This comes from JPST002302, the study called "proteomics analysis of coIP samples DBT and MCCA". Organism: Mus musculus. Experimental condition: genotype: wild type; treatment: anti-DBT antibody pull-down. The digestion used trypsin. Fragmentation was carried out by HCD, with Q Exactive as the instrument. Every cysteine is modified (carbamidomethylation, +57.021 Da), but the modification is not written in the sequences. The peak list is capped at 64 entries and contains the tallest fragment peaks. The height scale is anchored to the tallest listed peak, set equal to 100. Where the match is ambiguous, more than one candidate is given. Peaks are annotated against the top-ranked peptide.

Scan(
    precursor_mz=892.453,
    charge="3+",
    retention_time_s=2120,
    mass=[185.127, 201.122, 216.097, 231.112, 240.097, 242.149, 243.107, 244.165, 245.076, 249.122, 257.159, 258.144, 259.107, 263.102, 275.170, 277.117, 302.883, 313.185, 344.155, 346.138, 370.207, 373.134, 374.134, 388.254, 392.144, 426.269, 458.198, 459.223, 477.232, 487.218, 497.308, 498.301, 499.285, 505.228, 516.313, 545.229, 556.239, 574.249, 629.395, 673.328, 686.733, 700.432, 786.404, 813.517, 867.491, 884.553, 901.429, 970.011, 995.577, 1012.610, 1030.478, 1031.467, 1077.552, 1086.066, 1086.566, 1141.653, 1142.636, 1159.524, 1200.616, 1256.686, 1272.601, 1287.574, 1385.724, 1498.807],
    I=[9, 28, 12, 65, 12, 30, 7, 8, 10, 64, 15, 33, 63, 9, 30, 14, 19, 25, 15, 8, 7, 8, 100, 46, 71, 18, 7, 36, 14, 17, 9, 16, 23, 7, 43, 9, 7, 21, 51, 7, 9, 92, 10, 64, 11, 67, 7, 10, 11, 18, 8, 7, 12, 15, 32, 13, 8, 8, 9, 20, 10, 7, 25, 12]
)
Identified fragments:
185.127  int. AL
201.122  int. IS
216.097  int. SQ
242.149  int. LQ
243.107  int. QN
245.076  int. ED
249.122  a2
257.159  y2-H2O
258.144  y2-NH3
259.107  b2-H2O
263.102  int. FD
275.170  y2
277.117  b2
313.185  int. QAL
344.155  int. SQQ
370.207  int. QLQ
373.134  int. DEQ
374.134  b3-H2O
388.254  y3
392.144  b3
426.269  int. LALQ
458.198  int. SQQN
477.232  a4
487.218  b4-H2O
498.301  y9-NH3 2+
499.285  y4-NH3
505.228  b4
516.313  y4
574.249  b5-H2O
629.395  y5
700.432  y6
813.517  y7
884.553  y8
970.011  y17-NH3 2+
995.577  y9-NH3
1012.610  y9
1077.552  y19-NH3 2+
1086.066  y19 2+
1086.566  y19 2+ 13C
1141.653  y10
1159.524  b10-H2O
1256.686  y11
1385.724  y12
1498.807  y13
Putative peptide: EFDISQQNSKIEDEQALALQLQK
ID confidence: 99%
Mods: none | Chemical formula: C115H187N31O42 | Theoretical neutral mass: 2674.3450 Da | Share of listed intensity explained: 82% | Bonds covered: 15 of 22 | Protein match: Myosin-6 (Myh6, Q02566) | Protein's organism: Mus musculus | Precursor neutral mass: 2674.337 Da | Order taken from the database: E1-F2, S5-K10, Q22-K23